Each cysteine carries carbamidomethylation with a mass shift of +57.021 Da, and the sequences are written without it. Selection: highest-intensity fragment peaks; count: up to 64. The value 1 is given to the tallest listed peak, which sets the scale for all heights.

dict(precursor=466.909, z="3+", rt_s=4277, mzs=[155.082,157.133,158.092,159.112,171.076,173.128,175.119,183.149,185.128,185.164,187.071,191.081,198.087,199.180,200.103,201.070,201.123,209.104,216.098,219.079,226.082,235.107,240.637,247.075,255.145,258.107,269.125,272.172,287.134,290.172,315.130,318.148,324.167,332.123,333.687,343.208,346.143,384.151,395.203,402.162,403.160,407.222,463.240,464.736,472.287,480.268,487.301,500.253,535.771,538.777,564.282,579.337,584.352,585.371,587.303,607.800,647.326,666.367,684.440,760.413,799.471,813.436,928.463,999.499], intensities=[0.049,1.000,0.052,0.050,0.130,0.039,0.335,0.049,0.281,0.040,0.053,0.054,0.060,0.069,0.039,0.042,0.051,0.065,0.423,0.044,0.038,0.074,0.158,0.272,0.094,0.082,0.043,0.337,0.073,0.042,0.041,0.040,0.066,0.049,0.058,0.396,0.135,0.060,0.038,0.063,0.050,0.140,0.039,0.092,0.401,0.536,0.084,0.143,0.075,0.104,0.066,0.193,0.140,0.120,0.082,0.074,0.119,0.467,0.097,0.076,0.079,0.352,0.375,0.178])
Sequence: ALSGAADFSVHAPR
Probability: 0.99
Alternative assignments: -
Modified residues: none
Calculated mass: 1397.7052 Da
Backbone bonds with an ion: 11 of 13
Source protein: Polyribonucleotide nucleotidyltransferase (pnp, Q5LN23)
Location: 544-557
Taxon: Ruegeria pomeroyi
Neutral mass: 1397.705 Da
Interpreted peaks:
- a2, 157.13
- y1-NH3, 158.09
- int. LS-CO, 173.13
- y1, 175.12
- b2, 185.13
- int. AD, 187.07
- int. SGA-H2O, 198.09
- int. GAA, 200.10
- int. LS, 201.12
- int. HA, 209.10
- int. SGA, 216.10
- int. FS, 235.11
- y4++, 240.64
- y2-NH3, 255.15
- int. AAD, 258.11
- y2, 272.17
- int. SGAA, 287.13
- y5++, 290.17
- int. GAAD, 315.13
- int. SVH, 324.17
- y6++, 333.69
- y3, 343.21
- int. SVHA, 395.20
- y7++, 407.22
- y4-NH3, 463.24
- y8++, 464.74
- y4, 480.27
- y9++, 500.25
- y10++, 535.77
- b12++, 564.28
- y5, 579.34
- y12++, 607.80
- y6, 666.37
- y7, 813.44
- y8, 928.46
- y9, 999.50

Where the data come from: Organisms in this study: Alteromonas macleodii and Ruegeria pomeroyi DSS-3. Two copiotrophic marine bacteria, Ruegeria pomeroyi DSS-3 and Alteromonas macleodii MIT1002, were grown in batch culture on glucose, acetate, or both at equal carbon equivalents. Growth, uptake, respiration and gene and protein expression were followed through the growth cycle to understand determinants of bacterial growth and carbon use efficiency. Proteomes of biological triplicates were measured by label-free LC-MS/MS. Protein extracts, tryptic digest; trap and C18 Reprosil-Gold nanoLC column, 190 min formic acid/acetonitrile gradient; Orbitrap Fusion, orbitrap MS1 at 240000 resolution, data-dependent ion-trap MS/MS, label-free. Digestion: trypsin. Which instrument? Orbitrap Fusion.